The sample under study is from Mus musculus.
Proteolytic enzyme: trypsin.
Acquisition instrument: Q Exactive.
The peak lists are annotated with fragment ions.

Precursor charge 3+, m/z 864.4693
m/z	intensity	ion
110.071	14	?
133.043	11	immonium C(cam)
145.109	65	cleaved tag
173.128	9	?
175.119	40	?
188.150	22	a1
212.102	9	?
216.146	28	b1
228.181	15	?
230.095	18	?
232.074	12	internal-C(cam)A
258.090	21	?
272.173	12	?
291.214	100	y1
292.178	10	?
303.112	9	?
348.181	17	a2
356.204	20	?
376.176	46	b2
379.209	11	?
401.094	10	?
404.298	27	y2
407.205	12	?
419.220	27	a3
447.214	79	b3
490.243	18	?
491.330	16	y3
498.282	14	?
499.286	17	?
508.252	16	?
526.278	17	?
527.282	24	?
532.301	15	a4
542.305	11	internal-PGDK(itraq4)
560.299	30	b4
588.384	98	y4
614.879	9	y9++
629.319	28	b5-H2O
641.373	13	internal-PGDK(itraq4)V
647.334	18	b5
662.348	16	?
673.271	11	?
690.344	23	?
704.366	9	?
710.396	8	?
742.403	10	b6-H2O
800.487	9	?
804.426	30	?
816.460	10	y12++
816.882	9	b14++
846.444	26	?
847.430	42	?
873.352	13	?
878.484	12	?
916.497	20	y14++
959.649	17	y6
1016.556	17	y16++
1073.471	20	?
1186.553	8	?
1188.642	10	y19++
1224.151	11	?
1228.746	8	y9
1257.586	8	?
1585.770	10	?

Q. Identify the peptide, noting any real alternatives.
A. (itraq4)-AC(cam)ALSIAESC(cam)RPGDK(itraq4)VPSIK(itraq4) - 99%

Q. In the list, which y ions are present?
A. y1, y2, y3, y4, y6, y9, y12, y14, y16 and y19.

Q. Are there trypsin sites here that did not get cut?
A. Count: 1. Location: after K15.

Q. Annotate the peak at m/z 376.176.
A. What appears at m/z 376.176 is b2, namely the first 2 residues (AC), charge 1+.